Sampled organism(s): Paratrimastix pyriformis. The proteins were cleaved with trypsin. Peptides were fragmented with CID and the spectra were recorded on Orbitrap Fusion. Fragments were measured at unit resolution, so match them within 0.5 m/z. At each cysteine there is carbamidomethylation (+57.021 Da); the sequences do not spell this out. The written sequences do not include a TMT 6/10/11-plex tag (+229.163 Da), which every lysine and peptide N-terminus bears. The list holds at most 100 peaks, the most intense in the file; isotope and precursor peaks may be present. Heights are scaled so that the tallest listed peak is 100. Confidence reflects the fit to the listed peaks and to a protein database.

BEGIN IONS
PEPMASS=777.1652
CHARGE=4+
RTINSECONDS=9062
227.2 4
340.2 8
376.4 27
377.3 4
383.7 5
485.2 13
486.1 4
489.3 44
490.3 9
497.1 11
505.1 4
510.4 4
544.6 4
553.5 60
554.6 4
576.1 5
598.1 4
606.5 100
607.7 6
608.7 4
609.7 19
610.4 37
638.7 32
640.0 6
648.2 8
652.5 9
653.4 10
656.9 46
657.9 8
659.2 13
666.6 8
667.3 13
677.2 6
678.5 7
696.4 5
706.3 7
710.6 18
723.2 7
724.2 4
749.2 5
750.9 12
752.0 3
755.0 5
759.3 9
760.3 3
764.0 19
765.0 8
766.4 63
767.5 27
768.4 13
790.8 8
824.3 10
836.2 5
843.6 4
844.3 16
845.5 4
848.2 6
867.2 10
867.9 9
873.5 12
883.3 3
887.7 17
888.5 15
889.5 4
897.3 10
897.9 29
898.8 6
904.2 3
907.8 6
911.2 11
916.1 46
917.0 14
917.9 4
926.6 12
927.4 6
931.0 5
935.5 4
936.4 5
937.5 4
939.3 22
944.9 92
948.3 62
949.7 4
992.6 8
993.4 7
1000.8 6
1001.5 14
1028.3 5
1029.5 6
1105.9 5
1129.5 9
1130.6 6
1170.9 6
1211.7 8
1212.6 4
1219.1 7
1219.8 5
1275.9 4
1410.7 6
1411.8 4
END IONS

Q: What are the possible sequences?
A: ALAPALPELLGGSCDVTPSTCNYLK
P(correct): 0.99
Other candidates: none

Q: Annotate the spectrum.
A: 606.5 is y8^2+; 944.9 is y15^2+; 766.4 is y4 or b6; 948.3 is b17^2+; 553.5 is b9^2+; 656.9 is y9^2+; 916.1 is y14^2+; 489.3 is y2; 897.9 is b16^2+; 376.4 is y1; 764.0 is y11^2+; 710.6 is b13^2+; 887.7 is y13^2+; 844.3 is y12^2+; 667.3 is b12^2+; 485.2 is b3; 926.6 is y5; 653.4 is b5; 490.3 is y2 iso1; 652.5 is y3; 790.8 is b14^2+; 992.6 is b8; 1211.7 is y8; 927.4 is y5 iso1; 377.3 is y1 iso1; 1212.6 is y8 iso1; 486.1 is b3 iso1

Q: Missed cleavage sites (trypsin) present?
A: There are none.